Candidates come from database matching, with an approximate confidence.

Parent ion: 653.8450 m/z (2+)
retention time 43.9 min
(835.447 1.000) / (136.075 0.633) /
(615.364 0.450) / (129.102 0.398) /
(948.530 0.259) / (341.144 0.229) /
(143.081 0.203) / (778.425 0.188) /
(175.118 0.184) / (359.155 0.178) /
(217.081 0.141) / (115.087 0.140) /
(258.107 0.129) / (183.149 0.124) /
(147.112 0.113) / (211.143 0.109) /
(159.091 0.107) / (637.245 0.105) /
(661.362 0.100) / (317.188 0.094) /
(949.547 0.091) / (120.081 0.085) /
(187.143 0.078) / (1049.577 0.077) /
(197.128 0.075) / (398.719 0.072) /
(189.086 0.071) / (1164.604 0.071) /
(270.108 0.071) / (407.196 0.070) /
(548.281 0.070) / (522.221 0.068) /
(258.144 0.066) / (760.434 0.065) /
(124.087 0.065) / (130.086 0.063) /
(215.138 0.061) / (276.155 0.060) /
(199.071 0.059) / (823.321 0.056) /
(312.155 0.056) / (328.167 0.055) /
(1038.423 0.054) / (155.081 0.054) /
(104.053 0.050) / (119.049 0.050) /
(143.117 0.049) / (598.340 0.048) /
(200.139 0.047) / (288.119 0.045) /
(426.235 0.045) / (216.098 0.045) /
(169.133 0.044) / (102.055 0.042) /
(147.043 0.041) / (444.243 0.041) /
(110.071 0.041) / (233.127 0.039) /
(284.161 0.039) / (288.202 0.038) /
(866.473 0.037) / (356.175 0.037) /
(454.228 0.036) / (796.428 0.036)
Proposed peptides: {"AADTIGYPVMIR": "99%"}
Modifications: none; Calculated monoisotopic mass: 1305.6751 Da; Taxon: Mus musculus; Observed mass: 1305.675 Da; Order not shown by the fragments: P8-M10
Ion assignments: 104.053 M immonium, 115.087 a2, 136.075 Y immonium, 143.081 b2, 169.133 internal PV-CO, 175.118 y1, 187.143 internal TI-CO, 189.086 internal DT-CO, 197.128 internal PV, 199.071 internal DT-H2O, 215.138 internal TI, 217.081 internal DT, 258.107 b3, 270.108 internal ADT-H2O, 288.119 internal ADT, 288.202 y2, 328.167 internal PVM, 341.144 b4-H2O, 359.155 b4, 454.228 b5-H2O, 598.340 y5-NH3, 615.364 y5, 778.425 y6, 835.447 y7, 948.530 y8, 1049.577 y9, 1164.604 y10
Probable co-eluting peptide: YPIEHGIITNWDDMEK, charge 3, m/z 654.31; its peaks: 147.112 y1, 276.155 y2, 407.196 y3, 522.221 y4, 637.245 y5, 823.321 y6

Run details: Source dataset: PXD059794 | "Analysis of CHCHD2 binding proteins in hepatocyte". Species sampled: Mus musculus. Digestion enzyme: trypsin. For these measurements the instrument was Q Exactive HF.